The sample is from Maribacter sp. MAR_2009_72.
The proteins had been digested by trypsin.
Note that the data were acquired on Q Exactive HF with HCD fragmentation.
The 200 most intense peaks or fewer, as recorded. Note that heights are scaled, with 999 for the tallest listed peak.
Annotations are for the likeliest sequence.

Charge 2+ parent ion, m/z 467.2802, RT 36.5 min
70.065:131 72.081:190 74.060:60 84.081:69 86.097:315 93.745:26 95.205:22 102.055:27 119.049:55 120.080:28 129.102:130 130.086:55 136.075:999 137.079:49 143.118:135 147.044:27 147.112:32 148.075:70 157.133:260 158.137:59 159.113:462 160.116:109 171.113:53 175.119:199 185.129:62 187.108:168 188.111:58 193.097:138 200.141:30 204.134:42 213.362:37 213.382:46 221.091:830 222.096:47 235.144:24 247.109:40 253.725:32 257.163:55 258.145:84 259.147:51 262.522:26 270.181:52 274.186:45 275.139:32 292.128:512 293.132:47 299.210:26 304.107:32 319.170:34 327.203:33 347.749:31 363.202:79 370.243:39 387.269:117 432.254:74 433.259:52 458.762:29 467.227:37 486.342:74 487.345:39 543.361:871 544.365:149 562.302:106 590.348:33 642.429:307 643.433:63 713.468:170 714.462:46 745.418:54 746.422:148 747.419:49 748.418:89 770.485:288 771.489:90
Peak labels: 175.119 -> y1+ +R, 274.186 -> y2+ +V, 387.269 -> y3+ +I, 486.342 -> y4+ +V, 543.361 -> y5+ +G, 642.429 -> y6+ +V, 713.468 -> y7+ +A, 770.485 -> y8+ +G, 221.091 -> b2+ +YG, 292.128 -> b3+ +A, 257.163 -> y2-NH3+, 370.243 -> y3-NH3+, 193.097 -> a2+, 458.762 -> prec-NH3++, 143.118 -> internal AV-CO, 171.113 -> internal AV, 270.181 -> internal GVI, 327.203 -> internal AVGV, 72.081 -> Imm-V, 86.097 -> Imm-L/I, 136.075 -> Imm-Y, 137.079 -> Imm-Y iso1, 222.096 -> b2+ iso1, 293.132 -> b3+ iso1, 487.345 -> y4+ iso1, 544.365 -> y5+ iso1, 643.433 -> y6+ iso1, 771.489 -> y8+ iso1
ID: YGAVGVIVR 99%
PTMs: none | Formula: C43H72N12O11 | Calculated mass: 932.5444 Da | Precursor mass error: +1.6 ppm | Bond coverage: 8 of 8 | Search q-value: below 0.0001 | Neutral mass: 932.546 Da | Order not fixed by the main ion series: none